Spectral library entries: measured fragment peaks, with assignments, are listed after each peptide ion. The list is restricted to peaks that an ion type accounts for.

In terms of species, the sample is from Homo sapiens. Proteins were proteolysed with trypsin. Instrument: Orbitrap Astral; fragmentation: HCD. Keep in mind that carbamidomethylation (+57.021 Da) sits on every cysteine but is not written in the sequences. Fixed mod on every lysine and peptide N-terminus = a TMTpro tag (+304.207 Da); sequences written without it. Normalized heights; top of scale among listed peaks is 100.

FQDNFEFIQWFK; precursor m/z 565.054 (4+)
120.080	100	Imm-F
159.092	38	Imm-W
305.214	5	whole tag
434.292	4	y1-NH3
451.318	10	y1
452.283	21	b1
513.304	20	y5^2+
580.340	7	b2
784.466	28	y3
1085.532	20	b6
1215.568	6	b7-NH3
Estimated confidence: 0.98